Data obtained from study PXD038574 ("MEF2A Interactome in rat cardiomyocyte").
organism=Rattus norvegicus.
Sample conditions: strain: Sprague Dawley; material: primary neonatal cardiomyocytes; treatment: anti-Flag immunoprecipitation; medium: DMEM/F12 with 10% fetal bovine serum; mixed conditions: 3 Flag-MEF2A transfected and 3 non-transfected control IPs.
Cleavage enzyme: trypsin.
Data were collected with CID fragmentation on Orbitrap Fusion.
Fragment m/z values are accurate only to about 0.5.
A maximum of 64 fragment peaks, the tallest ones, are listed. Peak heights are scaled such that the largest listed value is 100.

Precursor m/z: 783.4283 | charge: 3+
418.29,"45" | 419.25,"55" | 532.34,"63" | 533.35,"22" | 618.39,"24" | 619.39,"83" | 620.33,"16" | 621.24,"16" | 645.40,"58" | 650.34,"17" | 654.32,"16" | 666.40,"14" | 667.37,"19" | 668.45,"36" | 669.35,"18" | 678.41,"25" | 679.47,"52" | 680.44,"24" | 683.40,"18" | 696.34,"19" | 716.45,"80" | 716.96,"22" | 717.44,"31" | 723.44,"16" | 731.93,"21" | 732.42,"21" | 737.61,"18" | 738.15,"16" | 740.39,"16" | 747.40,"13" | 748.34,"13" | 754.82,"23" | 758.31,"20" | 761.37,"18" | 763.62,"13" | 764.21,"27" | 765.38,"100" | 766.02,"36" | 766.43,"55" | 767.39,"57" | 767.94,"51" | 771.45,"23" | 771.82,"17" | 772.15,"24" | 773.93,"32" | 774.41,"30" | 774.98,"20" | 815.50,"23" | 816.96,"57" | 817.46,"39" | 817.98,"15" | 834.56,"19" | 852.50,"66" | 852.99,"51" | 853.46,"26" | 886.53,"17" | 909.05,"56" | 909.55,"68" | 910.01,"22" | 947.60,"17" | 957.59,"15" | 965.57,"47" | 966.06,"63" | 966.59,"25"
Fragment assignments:
418.29 → b1
419.25 → y3
532.34 → y4
533.35 → y4 M+1
645.40 → y5
696.34 → b11++
716.45 → y6
731.93 → b12++
767.39 → b13++
815.50 → y7
816.96 → b14++
834.56 → b5
852.50 → b15++
886.53 → y8
909.05 → b16++
947.60 → b6
957.59 → y9
965.57 → b17++
Assignment: [iTRAQ8plex]-LPFTALGSGQDAAVALLEDR [near certain, 99%]
Elemental formula: C97[13C]7H170N27[15N]O33
Calculated mass: 2347.2690 Da
Intensity explained: 36%
Source protein: Proteasome subunit beta type-10 (Psmb10, Q4KM35)
Residues: 161-180
Species: Rattus norvegicus
Residues the ladder does not order: P2-A5, G7-D11, E18-R20